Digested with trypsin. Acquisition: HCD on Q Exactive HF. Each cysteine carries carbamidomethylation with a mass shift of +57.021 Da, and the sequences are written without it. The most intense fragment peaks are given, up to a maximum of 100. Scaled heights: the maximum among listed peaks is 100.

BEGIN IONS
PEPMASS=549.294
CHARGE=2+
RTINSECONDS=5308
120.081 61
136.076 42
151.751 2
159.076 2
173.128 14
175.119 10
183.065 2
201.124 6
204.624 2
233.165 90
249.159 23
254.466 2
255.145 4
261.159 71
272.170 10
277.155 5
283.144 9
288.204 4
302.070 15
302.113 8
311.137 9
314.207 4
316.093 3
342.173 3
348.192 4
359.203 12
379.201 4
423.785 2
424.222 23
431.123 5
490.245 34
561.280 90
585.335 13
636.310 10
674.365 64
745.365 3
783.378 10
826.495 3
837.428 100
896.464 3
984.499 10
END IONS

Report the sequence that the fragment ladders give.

At charge 2+, a precursor m/z of 549.294 gives a neutral mass of 1096.573 Da.

y series from the C-terminal end, starting value H2O + H+ (19.018):
y1 175.119: +156.101 = R
y2 272.170: +97.051 = P
y3 359.203: +87.033 = S
y4 490.245: +131.042 = M
y5 561.280: +71.035 = A
y6 674.365: +113.085 = L/I
y7 837.428: +163.063 = Y
y8 984.499: +147.071 = F
Step from the last y ion to MH+: 113.08 = L/I

b ions: N-terminus first, starting mass one proton (1.007):
b2 261.159: +260.152 = tentatively F + L/I, order unknown
b3 424.222: +163.063 = Y

Peptide match LFYLAMSPR; calc. mass 1096.574 Da. Note that the steps do not separate L from I.

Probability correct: 99%
What each peak is: {"y1": 175.119, "y2": 272.170, "y3": 359.203, "y4": 490.245, "y5": 561.280, "y6": 674.365, "y7": 837.428, "y8": 984.499, "b2": 261.159, "b3": 424.222, "y2-NH3": 255.145, "y3-NH3": 342.173, "a2": 233.165, "internal-YL-CO": 249.159, "internal-YL": 277.155, "internal-FY-CO": 283.144, "internal-FY": 311.137, "internal-YLA": 348.192, "imm(F)": 120.081, "imm(Y)": 136.076}